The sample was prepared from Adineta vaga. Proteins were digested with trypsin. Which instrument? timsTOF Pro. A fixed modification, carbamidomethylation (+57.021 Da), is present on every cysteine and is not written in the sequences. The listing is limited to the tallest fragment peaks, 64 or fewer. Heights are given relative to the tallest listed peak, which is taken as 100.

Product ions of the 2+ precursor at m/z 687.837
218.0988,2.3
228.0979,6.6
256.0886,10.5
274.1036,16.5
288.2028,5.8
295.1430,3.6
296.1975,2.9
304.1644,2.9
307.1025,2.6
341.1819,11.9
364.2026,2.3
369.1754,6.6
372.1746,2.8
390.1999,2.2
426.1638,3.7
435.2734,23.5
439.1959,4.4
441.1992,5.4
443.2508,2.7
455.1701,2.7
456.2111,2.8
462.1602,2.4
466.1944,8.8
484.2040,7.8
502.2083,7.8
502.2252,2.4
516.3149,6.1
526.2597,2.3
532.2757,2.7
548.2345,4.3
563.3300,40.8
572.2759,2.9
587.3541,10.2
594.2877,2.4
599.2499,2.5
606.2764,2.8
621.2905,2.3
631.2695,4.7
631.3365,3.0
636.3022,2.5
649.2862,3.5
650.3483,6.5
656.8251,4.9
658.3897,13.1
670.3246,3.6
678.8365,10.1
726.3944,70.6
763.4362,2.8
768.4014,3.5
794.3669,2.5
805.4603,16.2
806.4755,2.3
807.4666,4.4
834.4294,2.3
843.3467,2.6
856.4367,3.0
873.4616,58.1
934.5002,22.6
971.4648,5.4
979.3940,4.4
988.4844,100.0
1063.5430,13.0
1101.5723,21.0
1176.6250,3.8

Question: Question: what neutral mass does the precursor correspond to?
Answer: Applying (m/z − 1.00728) × 2 yields 1373.659 Da.

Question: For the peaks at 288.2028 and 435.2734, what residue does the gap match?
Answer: The spacing comes out at 147.0706. That corresponds to phenylalanine (F), residue mass 147.0684.

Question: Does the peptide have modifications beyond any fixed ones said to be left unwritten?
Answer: None to report.

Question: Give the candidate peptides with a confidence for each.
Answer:
* DGTLDFYQFLR, very high

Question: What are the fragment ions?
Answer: 988.4844 y7; 726.3944 y5; 873.4616 y6; 563.3300 y4; 435.2734 y3; 1101.5723 y8; 274.1036 b3; 678.8365 prec-H2O(2+); 484.2040 b5-H2O; 369.1754 b4-H2O; 288.2028 y2; 971.4648 y7-NH3; 631.2695 b6-H2O; 439.1959 int. FYQ; 426.1638 int. DFY; 649.2862 b6; 856.4367 y6-NH3; 621.2905 a6

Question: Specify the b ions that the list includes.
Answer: b3 and b6.

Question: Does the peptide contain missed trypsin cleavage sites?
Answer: Zero.

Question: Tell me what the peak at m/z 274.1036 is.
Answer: The ion observed at m/z 274.1036 is b3. It represents the first 3 residues (DGT), charge 1+.

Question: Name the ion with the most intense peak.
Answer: Peak at m/z 988.4844, assigned y7: the last 7 residues (DFYQFLR), charge 1+.